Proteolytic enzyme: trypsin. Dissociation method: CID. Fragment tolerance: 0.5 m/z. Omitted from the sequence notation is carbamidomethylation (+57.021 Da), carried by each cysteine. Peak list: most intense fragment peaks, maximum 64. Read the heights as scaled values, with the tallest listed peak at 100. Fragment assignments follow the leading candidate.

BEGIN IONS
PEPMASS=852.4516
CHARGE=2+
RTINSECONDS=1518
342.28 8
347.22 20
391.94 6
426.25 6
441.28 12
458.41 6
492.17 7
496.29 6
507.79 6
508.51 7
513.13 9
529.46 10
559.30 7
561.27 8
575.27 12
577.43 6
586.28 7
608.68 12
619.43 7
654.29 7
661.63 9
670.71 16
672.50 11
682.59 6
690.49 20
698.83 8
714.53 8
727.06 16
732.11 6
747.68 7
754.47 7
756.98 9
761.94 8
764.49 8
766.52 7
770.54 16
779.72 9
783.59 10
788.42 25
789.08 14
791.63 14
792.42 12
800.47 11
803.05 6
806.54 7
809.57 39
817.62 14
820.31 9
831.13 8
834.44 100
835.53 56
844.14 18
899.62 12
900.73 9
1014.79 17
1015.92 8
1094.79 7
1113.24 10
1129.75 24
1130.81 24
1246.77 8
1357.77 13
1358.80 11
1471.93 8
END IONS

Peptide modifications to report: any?
None.

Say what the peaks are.
y3 +LSK	347.22
y5 +VE	575.27
y6 +D	690.49
b6	672.50
b7 +K	800.47
b8 +V	899.62
b10 +DD	1129.75
b12 +VE	1357.77
b14 2+ +LS	779.72
y4-H2O	458.41
y7-NH3	788.42
b6-H2O	654.29
b7-NH3	783.59
b9 or y9-H2O	1014.79
b12 13C	1358.80

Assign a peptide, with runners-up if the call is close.
RINSNSKVDDVELSK
Confidence: 0.99
Other contenders: none

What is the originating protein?
ATP-dependent Clp protease ATP-binding subunit ClpX (clpX, P50866), residues 95 to 109.